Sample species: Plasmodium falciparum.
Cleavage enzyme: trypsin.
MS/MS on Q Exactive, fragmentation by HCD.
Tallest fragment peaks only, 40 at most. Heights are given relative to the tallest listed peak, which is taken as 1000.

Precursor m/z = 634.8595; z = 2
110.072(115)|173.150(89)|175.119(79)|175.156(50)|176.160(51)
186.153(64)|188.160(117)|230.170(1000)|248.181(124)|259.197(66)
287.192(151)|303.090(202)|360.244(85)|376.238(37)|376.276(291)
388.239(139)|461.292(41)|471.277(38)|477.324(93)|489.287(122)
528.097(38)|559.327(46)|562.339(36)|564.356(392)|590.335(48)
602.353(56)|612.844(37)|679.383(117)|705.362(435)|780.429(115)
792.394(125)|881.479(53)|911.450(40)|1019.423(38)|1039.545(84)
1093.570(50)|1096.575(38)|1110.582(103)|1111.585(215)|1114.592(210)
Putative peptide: [TMT6plex]-GTTTDSTK[TMT6plex] [99%]
Chemical formula: C47[13C]8H95N11[15N]2O20
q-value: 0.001
Taxon: Plasmodium falciparum
Interpreted peaks: 376.276 -> y1+, 477.324 -> y2+, 564.356 -> y3+, 679.383 -> y4+, 780.429 -> y5+, 881.479 -> y6+, 287.192 -> b1+, 388.239 -> b2+, 489.287 -> b3+, 590.335 -> b4+, 705.362 -> b5+, 792.394 -> b6+, 471.277 -> b3-H2O+, 259.197 -> a1+, 360.244 -> a2+, 461.292 -> a3+, 562.339 -> a4+, 230.170 -> cleaved tag